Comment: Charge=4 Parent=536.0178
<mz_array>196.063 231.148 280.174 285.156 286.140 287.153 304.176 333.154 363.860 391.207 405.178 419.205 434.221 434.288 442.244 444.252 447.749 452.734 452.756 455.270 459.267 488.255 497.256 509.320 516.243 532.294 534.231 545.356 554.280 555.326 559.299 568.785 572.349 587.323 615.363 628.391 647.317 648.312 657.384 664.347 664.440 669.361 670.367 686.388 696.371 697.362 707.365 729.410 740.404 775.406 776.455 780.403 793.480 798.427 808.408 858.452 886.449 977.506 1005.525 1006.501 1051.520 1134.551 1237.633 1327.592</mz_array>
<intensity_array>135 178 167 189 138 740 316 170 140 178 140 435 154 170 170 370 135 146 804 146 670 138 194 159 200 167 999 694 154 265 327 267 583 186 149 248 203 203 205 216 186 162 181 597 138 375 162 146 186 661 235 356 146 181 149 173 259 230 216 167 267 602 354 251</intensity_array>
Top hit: DDFRIKFEM[Oxidation]EQNLRQGV, probability 99%
Precursor mass error: +2.3 ppm
Bonds covered: 8 of 16
Neutral mass: 2140.042 Da
Marked peaks:
459.267  y4
572.349  y5
686.388  y6
534.231  b4
647.317  b5
775.406  b6
1051.520  b8
1327.592  b10
285.156  y3-18
286.140  y3-17
442.244  y4-17
555.326  y5-17
669.361  y6-17
452.734  b7-18(2+)
1134.551  b9-64
419.205  internal-DFR
455.270  internal-LRQG
545.356  internal-FRIK

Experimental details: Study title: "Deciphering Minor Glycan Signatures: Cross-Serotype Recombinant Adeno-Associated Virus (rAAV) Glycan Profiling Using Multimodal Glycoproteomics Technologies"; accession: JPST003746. Proteins were subjected to digestion with Asp-N. The peptides were measured on timsTOF fleX MALDI-2.